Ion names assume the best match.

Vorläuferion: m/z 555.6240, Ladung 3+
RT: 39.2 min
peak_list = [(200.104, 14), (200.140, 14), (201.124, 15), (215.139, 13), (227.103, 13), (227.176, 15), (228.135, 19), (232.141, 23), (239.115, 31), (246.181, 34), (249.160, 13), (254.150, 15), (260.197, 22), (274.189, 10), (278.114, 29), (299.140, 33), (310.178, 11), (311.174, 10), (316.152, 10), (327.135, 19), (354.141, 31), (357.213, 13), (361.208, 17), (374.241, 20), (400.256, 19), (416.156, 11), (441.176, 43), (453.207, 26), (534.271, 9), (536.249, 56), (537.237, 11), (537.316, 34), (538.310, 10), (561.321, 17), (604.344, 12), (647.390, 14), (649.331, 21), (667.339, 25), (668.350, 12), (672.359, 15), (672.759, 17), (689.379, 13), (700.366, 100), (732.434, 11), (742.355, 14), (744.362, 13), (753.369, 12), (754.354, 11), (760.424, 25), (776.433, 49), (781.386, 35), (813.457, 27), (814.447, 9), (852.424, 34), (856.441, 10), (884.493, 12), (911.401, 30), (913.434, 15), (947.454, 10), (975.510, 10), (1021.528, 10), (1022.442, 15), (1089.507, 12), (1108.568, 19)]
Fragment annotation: y2+ (246.181) | y3+ (361.208) | y5+ (561.321) | y6+ (689.379) | y7+ (760.424) | y10+ (1021.528) | y11+ (1108.568) | y6-NH3+ (672.359)
What it could be:
1) GEVTGISGGFAQTVDVK - 90%
Modifications: none
Theoretical neutral mass: 1663.8417 Da
Error: +5.1 ppm
Bonds covered: 7 of 16
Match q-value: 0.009
Source protein: Ommochrome-binding protein-like (LOC113515377, A0A6J1WT18)
Location: 79-95
Measured neutral mass: 1663.850 Da

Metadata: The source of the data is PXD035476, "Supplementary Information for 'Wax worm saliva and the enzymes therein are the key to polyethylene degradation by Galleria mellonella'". Sample origin: Galleria mellonella. The study asks whether wax worm (Galleria mellonella larva) saliva and its enzymes oxidize and depolymerize polyethylene. Saliva proteins were profiled by shotgun proteomics, and fractions from size exclusion and ion exchange chromatography were analysed to narrow down candidate oxidases. Sample conditions: material: saliva; time: larva; medium: beeswax. Protein cleavage by trypsin. Instrument for these spectra: Q Exactive HF.